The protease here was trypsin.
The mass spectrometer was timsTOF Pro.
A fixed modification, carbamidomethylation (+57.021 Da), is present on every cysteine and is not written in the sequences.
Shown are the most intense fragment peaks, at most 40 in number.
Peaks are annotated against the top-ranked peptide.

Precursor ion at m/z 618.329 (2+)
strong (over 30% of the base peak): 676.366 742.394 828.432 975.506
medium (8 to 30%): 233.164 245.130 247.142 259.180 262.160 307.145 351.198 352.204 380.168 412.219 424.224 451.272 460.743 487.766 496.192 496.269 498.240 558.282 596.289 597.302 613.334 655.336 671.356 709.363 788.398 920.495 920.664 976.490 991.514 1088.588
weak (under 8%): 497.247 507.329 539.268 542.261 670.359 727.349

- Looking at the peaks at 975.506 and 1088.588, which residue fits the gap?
  The gap is 113.082, which matches leucine or isoleucine (L/I), residue mass 113.084.

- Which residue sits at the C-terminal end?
  K, that is, lysine.

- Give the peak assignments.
  - y3, 351.20
- y5, 613.33
- y6, 670.36
- y8, 828.43
- y9, 975.51
- y10, 1088.59
- a2, 233.16

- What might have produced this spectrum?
  FLFSAGYVFGK (high)

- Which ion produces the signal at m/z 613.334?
  Assignment for m/z 613.334: y5, i.e. the last 5 residues (YVFGK), charge 1+.

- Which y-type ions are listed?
  y3, y5, y6, y8, y9 and y10.

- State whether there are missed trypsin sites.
  It has none.

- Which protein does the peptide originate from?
  Type IX secretion system membrane protein, PorP/SprF family (SAMN05444388_101236, A0A1M5G4C5), residues 197 to 207.